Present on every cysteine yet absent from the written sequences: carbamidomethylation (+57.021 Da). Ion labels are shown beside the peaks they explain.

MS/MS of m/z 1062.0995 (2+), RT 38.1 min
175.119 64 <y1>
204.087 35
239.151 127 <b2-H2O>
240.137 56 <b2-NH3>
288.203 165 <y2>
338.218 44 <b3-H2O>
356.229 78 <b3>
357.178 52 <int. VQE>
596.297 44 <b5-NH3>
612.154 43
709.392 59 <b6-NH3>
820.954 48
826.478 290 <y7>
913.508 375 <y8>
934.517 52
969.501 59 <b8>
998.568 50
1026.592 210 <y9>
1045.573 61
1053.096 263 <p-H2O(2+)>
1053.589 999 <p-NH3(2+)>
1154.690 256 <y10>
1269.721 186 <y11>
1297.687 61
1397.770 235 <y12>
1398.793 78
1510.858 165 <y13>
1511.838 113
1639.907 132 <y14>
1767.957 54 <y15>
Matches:
1. QKVQELQDKLSPLAQELR (confidence 99%)
PTMs: none
Mass error: +4.6 ppm
Explained intensity: 88%
Bonds covered: 11 of 17
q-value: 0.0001
Protein match: Apolipoprotein A-I (APOA1, P15497)
Organism: Bos taurus
Order not shown by the fragments: Q1-V3, P12-E16

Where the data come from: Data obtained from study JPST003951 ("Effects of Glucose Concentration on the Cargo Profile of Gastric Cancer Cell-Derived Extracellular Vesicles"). The sample analysed here came from Mus musculus. Sample details: strain: GAN-KP gastric cancer cells; material: extracellular vesicles from conditioned medium. Digestion was done with trypsin. Tandem mass spectra were obtained on Q Exactive.